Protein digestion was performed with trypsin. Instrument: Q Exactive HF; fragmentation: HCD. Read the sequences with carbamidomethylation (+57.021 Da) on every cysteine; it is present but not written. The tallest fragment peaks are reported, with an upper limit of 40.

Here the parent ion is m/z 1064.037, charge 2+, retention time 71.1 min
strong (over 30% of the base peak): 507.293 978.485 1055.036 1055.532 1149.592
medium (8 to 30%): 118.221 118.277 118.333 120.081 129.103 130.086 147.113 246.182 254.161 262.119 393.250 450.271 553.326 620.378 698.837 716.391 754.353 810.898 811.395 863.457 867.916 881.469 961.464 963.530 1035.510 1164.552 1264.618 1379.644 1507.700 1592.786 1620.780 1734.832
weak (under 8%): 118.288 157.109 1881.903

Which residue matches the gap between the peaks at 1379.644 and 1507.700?
With a residue mass of 128.059, glutamine (Q) matches the gap of 128.056.

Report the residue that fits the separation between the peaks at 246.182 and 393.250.
A difference of 147.068 is observed; it matches phenylalanine (F), residue mass 147.068.

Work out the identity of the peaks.
  978.485 b7
  1055.532 p-17(2+)
  1149.592 y11
  507.293 y5
  1055.036 p-18(2+)
  754.353 b12(2+)
  863.457 b6
  246.182 y2
  254.161 b2
  147.113 y1
  1507.700 b12
  620.378 y6
  1620.780 b13
  450.271 y4
  1164.552 b9
  1379.644 b11
  1264.618 y12
  553.326 b4
  129.103 y1-18
  120.081 imm. F
  1592.786 a13
  716.391 b5
  393.250 y3
  811.395 b13(2+) iso1
  867.916 b15(2+)
  963.530 y9
  810.898 b13(2+)
  130.086 y1-17
  1734.832 b15
  1035.510 b8
  262.119 int. GGF
  961.464 b7-17
  1881.903 b16

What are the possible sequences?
{"RPWIYFN[Deamidated]GESQQIGGFVK": "confident"}

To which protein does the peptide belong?
Carboxypeptidase (ctsa, Q6PHJ3), residues 416 to 433.